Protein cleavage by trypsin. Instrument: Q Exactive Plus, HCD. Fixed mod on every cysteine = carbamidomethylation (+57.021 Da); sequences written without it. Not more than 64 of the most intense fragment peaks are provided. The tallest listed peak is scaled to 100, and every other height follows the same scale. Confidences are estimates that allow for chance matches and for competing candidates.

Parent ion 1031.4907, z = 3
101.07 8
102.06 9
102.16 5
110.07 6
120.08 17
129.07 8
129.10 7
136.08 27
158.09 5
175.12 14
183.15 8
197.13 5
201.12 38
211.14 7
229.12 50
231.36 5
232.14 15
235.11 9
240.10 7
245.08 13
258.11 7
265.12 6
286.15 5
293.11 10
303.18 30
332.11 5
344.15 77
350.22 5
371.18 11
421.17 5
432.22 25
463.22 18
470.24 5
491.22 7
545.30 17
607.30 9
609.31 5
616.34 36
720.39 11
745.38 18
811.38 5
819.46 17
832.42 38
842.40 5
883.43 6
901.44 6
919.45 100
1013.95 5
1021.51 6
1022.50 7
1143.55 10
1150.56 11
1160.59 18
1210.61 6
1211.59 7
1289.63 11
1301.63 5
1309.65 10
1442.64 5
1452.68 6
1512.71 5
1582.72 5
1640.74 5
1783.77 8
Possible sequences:
- VEDFPLCVHLVSDEYEQLSSEALEAGR (0.99)
Modifications: only the fixed ones; Elemental formula: C134H206N34O48S; Calculated monoisotopic mass: 3091.4444 Da; Precursor error: +1.9 ppm; Backbone bonds with an ion: 17 of 26; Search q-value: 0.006; Neutral mass: 3091.450 Da; Specificity: one end was not made by the enzyme; Order not shown by the fragments: V1-E2, P5-L10, S12-E14, Q17-L18
Peaks accounted for: 175.12 = y1; 232.14 = y2; 303.18 = y3; 432.22 = y4; 545.30 = y5; 616.34 = y6; 745.38 = y7; 832.42 = y8; 919.45 = y9; 1160.59 = y11; 1289.63 = y12; 1452.68 = y13; 1301.63 = y23(2+); 229.12 = b2; 344.15 = b3; 491.22 = b4; 1210.61 = b10; 1309.65 = b11; 1640.74 = b14; 158.09 = y1-NH3; 286.15 = y3-NH3; 901.44 = y9-H2O; 1143.55 = y11-NH3; 201.12 = a2; 463.22 = a4; 129.07 = internal-AG; 183.15 = internal-PL-CO; 211.14 = internal-PL; 240.10 = internal-EQ-H2O; 245.08 = internal-ED; 258.11 = internal-EQ; 265.12 = internal-EY-CO; 293.11 = internal-EY; 332.11 = internal-SDE; 350.22 = internal-VHL; 371.18 = internal-PLC; 421.17 = internal-YEQ; 470.24 = internal-PLCV; 607.30 = internal-PLCVH; 720.39 = internal-PLCVHL; 101.07 = immonium Q; 102.06 = immonium E; 110.07 = immonium H; 120.08 = immonium F; 136.08 = immonium Y